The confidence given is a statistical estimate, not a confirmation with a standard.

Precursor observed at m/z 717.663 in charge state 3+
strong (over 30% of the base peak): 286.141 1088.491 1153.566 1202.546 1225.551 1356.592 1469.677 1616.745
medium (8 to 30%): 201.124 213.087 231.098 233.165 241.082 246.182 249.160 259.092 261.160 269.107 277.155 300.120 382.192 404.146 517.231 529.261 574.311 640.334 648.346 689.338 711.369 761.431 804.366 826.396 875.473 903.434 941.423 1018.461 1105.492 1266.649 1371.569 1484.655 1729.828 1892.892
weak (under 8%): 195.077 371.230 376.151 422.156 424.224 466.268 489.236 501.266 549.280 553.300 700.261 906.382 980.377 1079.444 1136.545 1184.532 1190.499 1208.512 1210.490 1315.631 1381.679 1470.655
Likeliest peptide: EEYLFLMHFDDASSGYVK
Confidence: confident
Modifications: none | Chemical formula: C99H139N21O31S | Explained intensity: 56% | Cleavages seen: 14 of 17 | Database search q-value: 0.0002 | Source protein: Nucleoporin NUP159 (NUP159, P40477) | Neutral mass: 2149.967 Da | Order taken from the database: G15-Y16, V17-K18
Peak labels: a2 (231.098), int LF-CO (233.165), b2-H2O (241.082), y2 (246.182), b2 (259.092), int LF (261.160), int MH (269.107), y5^2 (277.155), int LMH (382.192), b3-H2O (404.146), b3 (422.156), int YLF (424.224), y4 (466.268), b4-H2O (517.231), int FLMH (529.261), y5 (553.300), y6 (640.334), y7 (711.369), y8 (826.396), y9 (941.423), y10 (1088.491), y11 (1225.551), y12 (1356.592), y13 (1469.677), y14 (1616.745), y15 (1729.828), y16 (1892.892)

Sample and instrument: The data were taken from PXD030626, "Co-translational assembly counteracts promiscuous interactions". Biological source: Saccharomyces cerevisiae. Recorded for this sample: material: affinity pull-down eluate. Cleavage enzyme: trypsin. The peptides were measured on Orbitrap Fusion Lumos. Processing: isotope clusters collapsed and converted to charge 1; other peaks left as measured.